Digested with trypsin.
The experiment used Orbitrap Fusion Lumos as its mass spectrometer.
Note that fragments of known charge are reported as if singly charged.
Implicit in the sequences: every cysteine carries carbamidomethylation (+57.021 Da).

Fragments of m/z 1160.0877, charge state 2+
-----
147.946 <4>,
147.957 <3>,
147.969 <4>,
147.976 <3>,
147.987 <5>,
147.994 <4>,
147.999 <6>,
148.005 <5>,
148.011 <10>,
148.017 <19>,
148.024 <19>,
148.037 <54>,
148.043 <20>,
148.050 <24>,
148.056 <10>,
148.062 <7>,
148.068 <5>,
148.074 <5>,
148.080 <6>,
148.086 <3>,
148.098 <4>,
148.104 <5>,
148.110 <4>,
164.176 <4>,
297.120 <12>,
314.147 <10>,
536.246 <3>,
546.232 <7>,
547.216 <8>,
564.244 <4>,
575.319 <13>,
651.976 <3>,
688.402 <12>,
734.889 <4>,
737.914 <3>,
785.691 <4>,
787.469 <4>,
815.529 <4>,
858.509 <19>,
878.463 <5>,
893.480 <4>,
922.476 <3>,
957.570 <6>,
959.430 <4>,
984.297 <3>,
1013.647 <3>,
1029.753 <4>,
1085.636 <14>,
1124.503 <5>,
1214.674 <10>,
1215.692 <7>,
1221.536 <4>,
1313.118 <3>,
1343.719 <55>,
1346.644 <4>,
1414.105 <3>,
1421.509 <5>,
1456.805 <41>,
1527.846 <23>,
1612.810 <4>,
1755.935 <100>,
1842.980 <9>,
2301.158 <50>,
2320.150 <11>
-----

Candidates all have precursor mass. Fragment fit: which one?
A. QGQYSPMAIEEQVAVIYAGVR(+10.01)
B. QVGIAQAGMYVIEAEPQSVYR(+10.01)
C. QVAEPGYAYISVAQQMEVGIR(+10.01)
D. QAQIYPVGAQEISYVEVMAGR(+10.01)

Which one? A, QGQYSPMAIEEQVAVIYAGVR(+10.01).

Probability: 0.99
Marked peaks:
y16: 1755.935
y12: 1343.719
y13: 1456.805
y14: 1527.846
y8: 858.509
y10: 1085.636
y5: 575.319
b3-17: 297.120
y6: 688.402
y11: 1214.674
b3: 314.147
y17: 1842.980
b5-17: 547.216
b5-18: 546.232
y9: 957.570
y16^2: 878.463
b5: 564.244
y7: 787.469
b9-17: 959.430
a5: 536.246